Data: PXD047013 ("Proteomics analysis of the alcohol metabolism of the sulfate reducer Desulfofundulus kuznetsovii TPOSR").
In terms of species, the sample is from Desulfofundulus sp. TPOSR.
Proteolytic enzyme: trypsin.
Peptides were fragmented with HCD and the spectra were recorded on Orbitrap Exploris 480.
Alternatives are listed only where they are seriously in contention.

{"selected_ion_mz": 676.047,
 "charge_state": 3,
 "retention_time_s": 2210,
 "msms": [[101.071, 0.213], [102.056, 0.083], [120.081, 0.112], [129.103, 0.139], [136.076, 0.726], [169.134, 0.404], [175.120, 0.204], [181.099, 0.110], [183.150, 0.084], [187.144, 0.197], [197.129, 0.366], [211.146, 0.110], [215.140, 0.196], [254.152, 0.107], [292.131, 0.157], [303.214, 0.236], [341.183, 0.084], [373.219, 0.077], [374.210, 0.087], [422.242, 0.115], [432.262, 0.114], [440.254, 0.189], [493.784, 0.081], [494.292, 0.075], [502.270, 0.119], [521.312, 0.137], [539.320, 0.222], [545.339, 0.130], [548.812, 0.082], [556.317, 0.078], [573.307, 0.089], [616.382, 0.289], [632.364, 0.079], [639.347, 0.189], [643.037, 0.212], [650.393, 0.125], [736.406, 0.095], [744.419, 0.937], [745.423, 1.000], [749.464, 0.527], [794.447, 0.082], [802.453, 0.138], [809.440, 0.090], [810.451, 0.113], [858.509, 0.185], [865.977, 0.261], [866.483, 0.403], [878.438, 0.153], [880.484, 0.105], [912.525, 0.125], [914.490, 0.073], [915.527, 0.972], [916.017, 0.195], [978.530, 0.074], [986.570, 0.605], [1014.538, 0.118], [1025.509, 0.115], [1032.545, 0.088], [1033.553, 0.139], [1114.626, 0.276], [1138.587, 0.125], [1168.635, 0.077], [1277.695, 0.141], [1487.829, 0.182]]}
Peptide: VPVGSVPIYQAGIEAIEKR
Reliability: 90%
Modifications: none | Formula: C92H152N24O27 | Theoretical neutral mass: 2025.1259 Da | Cleavages seen: 15 of 18 | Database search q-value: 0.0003 | Specificity: one end was not made by the enzyme | Residues the ladder does not order: V1-P2, G4-S5, P7-I8
Assignments: 175.12 (y1) | 303.21 (y2) | 432.26 (y3) | 545.34 (y4) | 616.38 (y5) | 745.42 (y6) | 373.22 (y6²⁺) | 858.51 (y7) | 915.53 (y8) | 986.57 (y9) | 493.78 (y9²⁺) | 1114.63 (y10) | 1277.70 (y11) | 639.35 (y11²⁺) | 1487.83 (y13) | 744.42 (y13²⁺) | 865.98 (y16²⁺) | 197.13 (b2) | 440.25 (b5) | 539.32 (b6) | 749.46 (b8) | 912.53 (b9) | 1168.64 (b12) | 548.81 (y10-H2O²⁺) | 422.24 (b5-H2O) | 521.31 (b6-H2O) | 169.13 (a2) | 183.15 (int PI-CO) | 211.15 (int PI) | 254.15 (int PVG) | 292.13 (int YQ) | 341.18 (int PVGS) | 374.21 (int PIY) | 502.27 (int PIYQ) | 573.31 (int PIYQA) | 101.07 (imm Q) | 102.06 (imm E) | 136.08 (imm Y) | 866.48 (y16²⁺ M+1)